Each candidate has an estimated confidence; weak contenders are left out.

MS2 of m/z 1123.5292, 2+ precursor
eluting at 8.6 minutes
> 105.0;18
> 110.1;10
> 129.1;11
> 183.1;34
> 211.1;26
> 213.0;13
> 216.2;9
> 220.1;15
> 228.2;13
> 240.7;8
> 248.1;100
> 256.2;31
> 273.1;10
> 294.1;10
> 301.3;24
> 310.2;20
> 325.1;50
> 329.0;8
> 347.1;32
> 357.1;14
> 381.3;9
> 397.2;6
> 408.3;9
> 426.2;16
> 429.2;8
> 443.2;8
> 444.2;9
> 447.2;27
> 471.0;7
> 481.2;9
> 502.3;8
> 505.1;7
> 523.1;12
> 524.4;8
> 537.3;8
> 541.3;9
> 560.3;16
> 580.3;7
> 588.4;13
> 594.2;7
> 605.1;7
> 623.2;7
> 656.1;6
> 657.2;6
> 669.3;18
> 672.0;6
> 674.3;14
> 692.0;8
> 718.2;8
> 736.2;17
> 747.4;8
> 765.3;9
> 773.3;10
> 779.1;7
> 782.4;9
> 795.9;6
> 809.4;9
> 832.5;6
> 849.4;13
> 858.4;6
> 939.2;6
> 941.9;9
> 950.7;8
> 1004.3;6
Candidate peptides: {"SC[Carbamidomethyl]VPLNTNELNSNENIHYK": "90%"}
Calculated monoisotopic mass: 2245.0433 Da
Precursor mass error: +0.2 ppm
Share of listed intensity explained: 34%
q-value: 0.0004
Fragment matches:
ion	m/z
imm H	110.1
y1-H2O	129.1
a2	220.1
b2	248.1
y2	310.2
b3	347.1
b4-H2O	426.2
y3-H2O	429.2
b4	444.2
y3	447.2
y4	560.3
y5	674.3
a8	858.4
y16^2	950.7

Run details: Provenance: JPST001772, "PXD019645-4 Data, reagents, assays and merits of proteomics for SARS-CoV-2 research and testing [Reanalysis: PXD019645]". The peptides come from proteins digested with trypsin. Acquired on Orbitrap Fusion Lumos. Low-resolution MS/MS; allow 0.5 m/z on fragment masses.